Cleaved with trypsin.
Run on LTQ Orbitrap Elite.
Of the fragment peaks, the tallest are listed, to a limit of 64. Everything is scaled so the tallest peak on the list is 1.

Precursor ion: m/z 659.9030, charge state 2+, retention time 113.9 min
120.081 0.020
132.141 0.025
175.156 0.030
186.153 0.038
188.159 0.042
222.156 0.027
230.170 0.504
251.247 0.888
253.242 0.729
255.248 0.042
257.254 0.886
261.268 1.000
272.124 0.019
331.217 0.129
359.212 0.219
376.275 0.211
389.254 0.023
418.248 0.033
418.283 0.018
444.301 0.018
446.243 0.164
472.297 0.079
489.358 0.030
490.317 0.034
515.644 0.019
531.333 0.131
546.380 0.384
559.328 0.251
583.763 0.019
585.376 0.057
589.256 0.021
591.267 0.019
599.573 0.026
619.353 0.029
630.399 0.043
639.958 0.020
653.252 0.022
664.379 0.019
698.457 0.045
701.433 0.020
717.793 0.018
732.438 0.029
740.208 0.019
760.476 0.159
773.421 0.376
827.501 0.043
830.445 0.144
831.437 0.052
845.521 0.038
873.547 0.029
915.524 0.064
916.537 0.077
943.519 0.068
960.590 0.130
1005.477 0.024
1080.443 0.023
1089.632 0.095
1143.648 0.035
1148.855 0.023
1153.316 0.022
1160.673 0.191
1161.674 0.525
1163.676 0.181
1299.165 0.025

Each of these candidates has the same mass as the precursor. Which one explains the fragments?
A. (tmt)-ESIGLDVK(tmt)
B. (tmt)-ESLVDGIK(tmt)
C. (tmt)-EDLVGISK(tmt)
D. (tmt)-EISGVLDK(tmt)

B fits best. Ion types: b and y; matched: 8 for A, 11 for B, 4 for C and 7 for D.

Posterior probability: 99%
Labelled peaks: 230.17 [whole tag]; 272.12 [internal VDG]; 331.22 [a1]; 359.21 [b1]; 376.28 [y1]; 418.25 [a2]; 446.24 [b2]; 489.36 [y2]; 531.33 [a3]; 546.38 [y3]; 559.33 [b3]; 760.48 [y5]; 773.42 [b5]; 830.45 [b6]; 943.52 [b7]; 960.59 [y7]